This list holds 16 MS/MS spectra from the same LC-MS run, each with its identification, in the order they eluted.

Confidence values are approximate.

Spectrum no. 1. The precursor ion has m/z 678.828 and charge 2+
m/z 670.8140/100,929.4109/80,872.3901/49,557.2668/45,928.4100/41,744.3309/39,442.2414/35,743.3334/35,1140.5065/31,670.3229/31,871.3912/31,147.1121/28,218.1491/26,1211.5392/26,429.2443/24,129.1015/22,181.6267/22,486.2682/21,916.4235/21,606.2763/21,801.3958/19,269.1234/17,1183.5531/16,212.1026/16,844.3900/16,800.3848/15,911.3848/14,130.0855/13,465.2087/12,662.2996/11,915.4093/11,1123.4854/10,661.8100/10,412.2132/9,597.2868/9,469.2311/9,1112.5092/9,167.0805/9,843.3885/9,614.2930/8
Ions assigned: 129.1015 = y1-H2O, 130.0855 = y1-NH3, 147.1121 = y1, 212.1026 = PN internal, 218.1491 = y2, 269.1234 = GPN internal, 412.2132 = y4-NH3, 429.2443 = y4, 442.2414 = b4, 469.2311 = y5-NH3, 486.2682 = y5, 557.2668 = b5, 614.2930 = b6, 670.3229 = precursor-NH3++, 743.3334 = b7, 800.3848 = y8, 843.3885 = a8, 871.3912 = b8, 911.3848 = b9-NH3, 915.4093 = y9, 928.4100 = b9
Best hit: RGIDDGEQGPNAK
Estimated confidence: 0.99
Next best: n/a
Bonds covered: 8 of 12

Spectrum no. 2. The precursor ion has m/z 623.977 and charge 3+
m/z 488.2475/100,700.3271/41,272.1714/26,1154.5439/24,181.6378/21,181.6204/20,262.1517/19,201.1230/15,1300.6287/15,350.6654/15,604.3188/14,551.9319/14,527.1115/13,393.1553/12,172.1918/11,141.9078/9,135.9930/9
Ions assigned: 201.1230 = b2, 262.1517 = y2, 350.6654 = y6++, 488.2475 = y4, 700.3271 = y6, 1154.5439 = y10
Best hit: LSLQHHPDKNPDPESR
Estimated confidence: 0.90
Next best: n/a
Bonds covered: 5 of 15

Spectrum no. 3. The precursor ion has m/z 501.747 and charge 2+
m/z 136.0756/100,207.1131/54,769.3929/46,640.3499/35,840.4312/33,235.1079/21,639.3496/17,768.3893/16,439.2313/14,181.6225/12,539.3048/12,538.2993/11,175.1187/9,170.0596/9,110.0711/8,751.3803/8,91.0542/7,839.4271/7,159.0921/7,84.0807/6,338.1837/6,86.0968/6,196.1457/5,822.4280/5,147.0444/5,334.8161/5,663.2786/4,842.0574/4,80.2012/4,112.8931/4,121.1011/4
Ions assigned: 136.0756 = immonium Y, 175.1187 = y1, 207.1131 = a2, 235.1079 = b2, 338.1837 = y2, 439.2313 = y3, 538.2993 = y4, 639.3496 = y5, 768.3893 = y6, 839.4271 = y7
Best hit: YAETVTYR
Estimated confidence: 0.99
Next best: n/a
Bonds covered: 7 of 7

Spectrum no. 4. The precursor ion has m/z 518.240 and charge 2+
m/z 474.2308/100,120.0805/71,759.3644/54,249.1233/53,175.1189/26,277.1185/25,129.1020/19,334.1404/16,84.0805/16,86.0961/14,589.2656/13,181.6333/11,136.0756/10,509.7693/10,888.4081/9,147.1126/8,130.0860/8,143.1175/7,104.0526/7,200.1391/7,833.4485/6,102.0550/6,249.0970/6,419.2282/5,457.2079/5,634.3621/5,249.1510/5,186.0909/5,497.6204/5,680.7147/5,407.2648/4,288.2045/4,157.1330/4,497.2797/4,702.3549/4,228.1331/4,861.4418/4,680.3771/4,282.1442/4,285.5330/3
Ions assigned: 86.0961 = immonium L/I, 102.0550 = immonium E, 120.0805 = immonium F, 175.1189 = y1, 249.1233 = a2, 277.1185 = b2, 334.1404 = b3, 457.2079 = y4-NH3, 474.2308 = y4, 759.3644 = y7, 888.4081 = y8
Best hit: FEGIDPSDR
Estimated confidence: 0.99
Next best: n/a
Bonds covered: 5 of 8

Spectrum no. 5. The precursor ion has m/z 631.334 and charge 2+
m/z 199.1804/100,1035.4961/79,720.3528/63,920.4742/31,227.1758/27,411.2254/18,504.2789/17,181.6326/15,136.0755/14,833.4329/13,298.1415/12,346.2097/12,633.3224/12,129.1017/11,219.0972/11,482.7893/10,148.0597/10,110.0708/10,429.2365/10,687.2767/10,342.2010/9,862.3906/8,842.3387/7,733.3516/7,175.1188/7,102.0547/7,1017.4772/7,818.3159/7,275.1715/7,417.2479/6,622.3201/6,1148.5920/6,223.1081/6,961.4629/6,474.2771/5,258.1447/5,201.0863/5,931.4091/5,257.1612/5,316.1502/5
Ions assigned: 102.0547 = immonium E, 129.1017 = y1-H2O, 199.1804 = a2, 227.1758 = b2, 257.1612 = y2-H2O, 258.1447 = y2-NH3, 275.1715 = y2, 298.1415 = IDS-H2O internal, 316.1502 = IDS internal, 342.2010 = b3, 346.2097 = y3, 411.2254 = b4-H2O, 417.2479 = y4, 429.2365 = b4, 504.2789 = y5, 633.3224 = y6, 720.3528 = y7, 833.4329 = y8, 920.4742 = y9, 1017.4772 = y10-H2O, 1035.4961 = y10, 1148.5920 = y11
Best hit: LIDSISESAAQK
Estimated confidence: 0.99
Next best: n/a
Bonds covered: 10 of 11

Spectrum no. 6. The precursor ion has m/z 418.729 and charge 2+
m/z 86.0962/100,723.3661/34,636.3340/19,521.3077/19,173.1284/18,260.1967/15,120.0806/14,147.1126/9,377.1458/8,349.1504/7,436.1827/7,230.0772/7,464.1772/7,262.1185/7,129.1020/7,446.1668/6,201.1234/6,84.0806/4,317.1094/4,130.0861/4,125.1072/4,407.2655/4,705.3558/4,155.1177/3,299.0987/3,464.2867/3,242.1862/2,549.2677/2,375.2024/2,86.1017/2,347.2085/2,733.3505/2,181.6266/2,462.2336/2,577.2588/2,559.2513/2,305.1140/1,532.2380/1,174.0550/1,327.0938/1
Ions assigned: 84.0806 = immonium K-NH3, 86.0962 = immonium L/I, 120.0806 = immonium F, 129.1020 = y1-H2O, 130.0861 = y1-NH3, 147.1126 = y1, 173.1284 = a2, 201.1234 = b2, 230.0772 = DGG internal, 242.1862 = y2-H2O, 260.1967 = y2, 262.1185 = GGF internal, 317.1094 = SDGG internal, 375.2024 = GGFL internal, 377.1458 = DGGF internal, 407.2655 = y3, 464.2867 = y4, 521.3077 = y5, 549.2677 = a6, 559.2513 = b6-H2O, 577.2588 = b6, 636.3340 = y6, 705.3558 = y7-H2O, 723.3661 = y7
Best hit: LSDGGFLK
Estimated confidence: 0.99
Next best: n/a
Bonds covered: 7 of 7

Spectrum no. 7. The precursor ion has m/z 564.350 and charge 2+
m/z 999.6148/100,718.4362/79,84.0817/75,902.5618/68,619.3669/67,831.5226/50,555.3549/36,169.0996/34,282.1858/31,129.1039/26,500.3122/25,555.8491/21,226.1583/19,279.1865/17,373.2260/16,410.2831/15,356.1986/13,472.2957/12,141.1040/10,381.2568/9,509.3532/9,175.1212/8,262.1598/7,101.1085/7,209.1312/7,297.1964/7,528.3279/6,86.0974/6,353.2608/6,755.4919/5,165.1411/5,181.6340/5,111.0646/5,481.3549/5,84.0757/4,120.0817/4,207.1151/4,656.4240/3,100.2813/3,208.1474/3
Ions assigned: 84.0817 = immonium K-NH3, 86.0974 = immonium L/I, 101.1085 = a1, 120.0817 = immonium F, 141.1040 = PA-CO internal, 169.0996 = PA internal, 175.1212 = y1, 208.1474 = b2-H2O, 209.1312 = b2-NH3, 226.1583 = b2, 279.1865 = b3-H2O, 282.1858 = PAI internal, 297.1964 = b3, 356.1986 = y3-NH3, 373.2260 = y3, 381.2568 = PAIV internal, 410.2831 = b4, 472.2957 = y4, 481.3549 = a5, 500.3122 = y9++, 509.3532 = b5, 528.3279 = PAIVF internal, 555.3549 = precursor-H2O++, 555.8491 = precursor-NH3++, 619.3669 = y5, 656.4240 = b6, 718.4362 = y6, 755.4919 = b7, 831.5226 = y7, 902.5618 = y8, 999.6148 = y9
Best hit: KPAIVFVPTR
Estimated confidence: 0.99
Next best: n/a
Bonds covered: 8 of 9

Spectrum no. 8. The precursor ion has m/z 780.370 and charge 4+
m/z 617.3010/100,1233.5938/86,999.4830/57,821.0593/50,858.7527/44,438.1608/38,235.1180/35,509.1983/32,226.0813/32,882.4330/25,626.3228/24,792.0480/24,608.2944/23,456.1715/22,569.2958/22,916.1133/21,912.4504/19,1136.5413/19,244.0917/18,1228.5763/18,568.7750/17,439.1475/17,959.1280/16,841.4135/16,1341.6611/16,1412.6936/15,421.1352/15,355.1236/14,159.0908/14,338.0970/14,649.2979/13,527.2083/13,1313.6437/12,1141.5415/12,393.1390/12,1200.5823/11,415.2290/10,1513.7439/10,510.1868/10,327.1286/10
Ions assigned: 159.0908 = immonium W, 226.0813 = b2-H2O, 235.1180 = PH internal, 244.0917 = b2, 355.1236 = b3-H2O, 415.2290 = y4, 456.1715 = b4-H2O, 527.2083 = b5-H2O, 568.7750 = y12++, 608.2944 = y13-H2O++, 617.3010 = y13++, 626.3228 = y7, 792.0480 = y23+++, 821.0593 = y24+++, 841.4135 = y9, 858.7527 = y25+++, 882.4330 = y26+++, 912.4504 = y10, 916.1133 = y27+++, 959.1280 = y28+++, 999.4830 = y11, 1136.5413 = y12, 1233.5938 = y13
Best hit: ENETALSGPRPMEWSTVPHSASQGPGPNGK
Estimated confidence: 0.90
Next best: n/a
Bonds covered: 13 of 29

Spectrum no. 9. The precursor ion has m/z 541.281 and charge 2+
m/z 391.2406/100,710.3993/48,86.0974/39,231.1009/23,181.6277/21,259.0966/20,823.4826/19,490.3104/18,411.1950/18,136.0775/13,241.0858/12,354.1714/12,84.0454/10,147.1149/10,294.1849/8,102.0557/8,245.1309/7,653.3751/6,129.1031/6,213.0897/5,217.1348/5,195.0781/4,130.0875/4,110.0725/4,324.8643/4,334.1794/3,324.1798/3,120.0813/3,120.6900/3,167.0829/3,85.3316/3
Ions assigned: 84.0454 = immonium E-H2O, 86.0974 = immonium L/I, 102.0557 = a1, 120.0813 = immonium F, 129.1031 = y1-H2O, 130.0875 = y1-NH3, 136.0775 = immonium Y, 147.1149 = y1, 217.1348 = PF-CO internal, 231.1009 = a2, 241.0858 = b2-H2O, 245.1309 = PF internal, 259.0966 = b2, 294.1849 = y2, 334.1794 = LGY internal, 354.1714 = b3-H2O, 391.2406 = y3, 411.1950 = b4-H2O, 490.3104 = y4, 653.3751 = y5, 710.3993 = y6, 823.4826 = y7
Best hit: EELGYVPFK
Estimated confidence: 0.99
Next best: n/a
Bonds covered: 7 of 8

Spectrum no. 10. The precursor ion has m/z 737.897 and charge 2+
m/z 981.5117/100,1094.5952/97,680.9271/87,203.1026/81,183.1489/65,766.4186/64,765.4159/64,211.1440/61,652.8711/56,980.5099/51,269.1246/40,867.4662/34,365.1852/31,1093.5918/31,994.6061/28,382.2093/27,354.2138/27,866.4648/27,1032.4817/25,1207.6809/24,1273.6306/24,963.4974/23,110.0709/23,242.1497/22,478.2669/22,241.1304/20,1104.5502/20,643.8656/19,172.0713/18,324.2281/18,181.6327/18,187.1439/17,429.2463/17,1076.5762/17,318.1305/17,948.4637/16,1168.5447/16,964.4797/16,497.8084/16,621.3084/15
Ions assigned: 172.0713 = b2, 241.1304 = a3, 269.1246 = b3, 324.2281 = PLL internal, 354.2138 = a4, 365.1852 = b4-NH3, 382.2093 = b4, 478.2669 = b5-NH3, 765.4159 = y7, 866.4648 = y8, 980.5099 = y9, 1093.5918 = y10
Best hit: GNPLLNTPTSFSVK
Estimated confidence: 0.90
Next best: n/a
Bonds covered: 6 of 13

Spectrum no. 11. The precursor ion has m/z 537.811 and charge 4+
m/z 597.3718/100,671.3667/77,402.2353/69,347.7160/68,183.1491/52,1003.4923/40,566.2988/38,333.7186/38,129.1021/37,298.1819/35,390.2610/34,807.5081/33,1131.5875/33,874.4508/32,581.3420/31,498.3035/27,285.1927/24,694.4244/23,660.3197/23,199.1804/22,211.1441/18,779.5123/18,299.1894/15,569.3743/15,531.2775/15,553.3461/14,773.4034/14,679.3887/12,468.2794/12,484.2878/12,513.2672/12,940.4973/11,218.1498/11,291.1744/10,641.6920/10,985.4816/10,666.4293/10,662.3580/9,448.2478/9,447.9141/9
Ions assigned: 129.1021 = y1-H2O, 183.1491 = PI-CO internal, 199.1804 = a2, 211.1441 = PI internal, 218.1498 = y2, 299.1894 = b5++, 347.7160 = b6++, 402.2353 = y4, 447.9141 = y12+++, 448.2478 = y12+++ iso1, 468.2794 = PIKE internal, 484.2878 = LDRV internal, 498.3035 = b4, 513.2672 = y5-H2O, 531.2775 = y5, 566.2988 = y10++, 569.3743 = a5, 597.3718 = b5, 660.3197 = y6, 662.3580 = y12-H2O++, 666.4293 = a6, 671.3667 = y12++, 694.4244 = b6, 773.4034 = y7, 779.5123 = a7, 807.5081 = b7, 874.4508 = y8, 985.4816 = y9-H2O, 1003.4923 = y9, 1131.5875 = y10
Best hit: LLDRVPIPIKETLEEPSAK
Estimated confidence: 0.99
Next best: n/a
Bonds covered: 12 of 18

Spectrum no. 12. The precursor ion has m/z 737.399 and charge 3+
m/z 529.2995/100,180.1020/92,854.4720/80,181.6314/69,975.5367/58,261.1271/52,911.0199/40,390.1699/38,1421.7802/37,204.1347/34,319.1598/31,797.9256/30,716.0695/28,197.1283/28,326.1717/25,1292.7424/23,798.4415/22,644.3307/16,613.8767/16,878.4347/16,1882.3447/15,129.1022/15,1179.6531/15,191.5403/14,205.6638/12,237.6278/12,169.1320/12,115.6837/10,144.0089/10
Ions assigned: 129.1022 = y1-H2O, 197.1283 = b2-CH4SO, 204.1347 = y2, 261.1271 = b2, 319.1598 = y3, 326.1717 = b3-CH4SO, 390.1699 = b3, 529.2995 = y5, 644.3307 = y6, 716.0695 = precursor-CH4SO+++, 797.9256 = y14++, 854.4720 = y15++, 911.0199 = y16++, 975.5367 = y17++, 1421.7802 = b12-NH3
Best hit: LM[+15.9949]EIINQRPTIIQDPLDGK
Estimated confidence: 0.90
Next best: n/a
Bonds covered: 8 of 18

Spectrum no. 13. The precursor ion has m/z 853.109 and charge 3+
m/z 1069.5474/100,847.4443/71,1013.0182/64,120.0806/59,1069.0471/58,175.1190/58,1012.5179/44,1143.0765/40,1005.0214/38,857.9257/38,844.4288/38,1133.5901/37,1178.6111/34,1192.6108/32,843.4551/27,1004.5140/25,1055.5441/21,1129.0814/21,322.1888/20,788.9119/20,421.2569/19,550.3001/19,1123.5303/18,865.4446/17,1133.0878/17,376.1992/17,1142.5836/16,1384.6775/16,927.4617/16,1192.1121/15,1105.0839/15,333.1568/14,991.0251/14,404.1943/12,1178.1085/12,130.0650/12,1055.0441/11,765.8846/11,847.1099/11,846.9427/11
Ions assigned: 120.0806 = immonium F, 175.1190 = y1, 333.1568 = b4, 376.1992 = a5, 404.1943 = b5, 421.2569 = y3, 550.3001 = y4, 765.8846 = y13++, 846.9427 = b17++, 847.1099 = precursor-H2O+++, 847.4443 = precursor-NH3+++, 857.9257 = y15++, 865.4446 = y7, 927.4617 = y16-NH3++, 1004.5140 = b20++, 1005.0214 = b20++ iso1, 1012.5179 = y18-NH3++, 1013.0182 = y18-NH3++ iso1, 1069.0471 = b21++, 1069.5474 = b21++ iso1, 1123.5303 = y9, 1133.0878 = y21-NH3++, 1133.5901 = y21-NH3++ iso1, 1142.5836 = b22++, 1143.0765 = b22++ iso1, 1192.1121 = b23++, 1192.6108 = b23++ iso1
Best hit: AGFGALGIRPSPPGREESVEEFVR
Estimated confidence: 0.90
Next best: n/a
Bonds covered: 10 of 23

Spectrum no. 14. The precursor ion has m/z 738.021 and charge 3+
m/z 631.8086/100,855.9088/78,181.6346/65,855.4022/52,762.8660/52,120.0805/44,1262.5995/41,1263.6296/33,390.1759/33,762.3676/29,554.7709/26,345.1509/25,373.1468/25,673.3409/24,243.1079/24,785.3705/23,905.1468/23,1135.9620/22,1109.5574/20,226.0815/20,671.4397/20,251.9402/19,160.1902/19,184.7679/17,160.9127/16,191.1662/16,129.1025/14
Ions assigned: 120.0805 = immonium F, 129.1025 = y1-H2O, 226.0815 = b2-NH3, 243.1079 = b2, 373.1468 = b3-NH3, 390.1759 = b3, 554.7709 = y9++, 631.8086 = y11++, 762.3676 = y14++, 762.8660 = y14++ iso1, 785.3705 = b7-H2O, 855.4022 = y15++, 855.9088 = y15++ iso1, 1262.5995 = y11
Best hit: QNFIWGGFPGPEKEFEMAK
Estimated confidence: 0.90
Next best: n/a
Bonds covered: 6 of 18

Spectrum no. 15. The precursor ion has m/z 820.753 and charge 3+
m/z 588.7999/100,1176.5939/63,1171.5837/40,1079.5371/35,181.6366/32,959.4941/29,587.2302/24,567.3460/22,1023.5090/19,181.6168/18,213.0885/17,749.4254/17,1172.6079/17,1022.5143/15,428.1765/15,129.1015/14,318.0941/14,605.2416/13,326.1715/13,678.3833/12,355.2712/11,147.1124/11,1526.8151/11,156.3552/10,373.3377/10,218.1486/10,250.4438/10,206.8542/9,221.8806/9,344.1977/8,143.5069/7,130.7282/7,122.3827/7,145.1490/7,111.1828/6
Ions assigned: 129.1015 = y1-H2O, 147.1124 = y1, 213.0885 = PD internal, 218.1486 = y2, 318.0941 = b3, 326.1715 = IPD internal, 355.2712 = IKI internal, 428.1765 = PGGSE internal, 587.2302 = b6-H2O, 588.7999 = y12++, 605.2416 = b6, 678.3833 = y6, 749.4254 = y7, 959.4941 = b9, 1022.5143 = y10, 1023.5090 = y10 iso1, 1079.5371 = y11, 1171.5837 = b11, 1176.5939 = y12
Best hit: DSDSTVIKIPDIPGGSEAFELAAK
Estimated confidence: 0.90
Next best: n/a
Bonds covered: 11 of 23

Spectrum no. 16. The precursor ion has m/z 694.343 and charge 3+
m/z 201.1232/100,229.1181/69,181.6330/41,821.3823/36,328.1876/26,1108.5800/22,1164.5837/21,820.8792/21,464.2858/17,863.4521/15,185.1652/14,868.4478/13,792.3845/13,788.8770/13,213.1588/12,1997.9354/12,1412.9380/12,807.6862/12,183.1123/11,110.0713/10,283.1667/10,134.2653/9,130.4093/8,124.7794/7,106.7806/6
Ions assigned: 110.0713 = immonium H, 185.1652 = IV-CO internal, 201.1232 = a2, 213.1588 = IV internal, 229.1181 = b2, 328.1876 = b3, 464.2858 = y4, 788.8770 = y15-CH4SO++, 820.8792 = y15++, 821.3823 = y15++ iso1, 863.4521 = y7, 1164.5837 = y10
Best hit: DIVIGSGM[+15.9949]QGPFDHFFGLK
Estimated confidence: 0.90
Next best: n/a
Bonds covered: 6 of 18

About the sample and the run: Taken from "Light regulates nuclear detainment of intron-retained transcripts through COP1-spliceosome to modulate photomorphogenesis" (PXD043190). Source organism: Arabidopsis thaliana. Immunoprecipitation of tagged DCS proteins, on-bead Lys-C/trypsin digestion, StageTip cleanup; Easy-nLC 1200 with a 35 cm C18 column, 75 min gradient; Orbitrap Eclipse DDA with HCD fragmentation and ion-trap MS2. Recorded for this sample: genotype: DCS3 overexpression (HA tag); treatment: immunoprecipitation bait DCS3 (HA tag). The proteins had been digested by trypsin. Fragmentation used: HCD.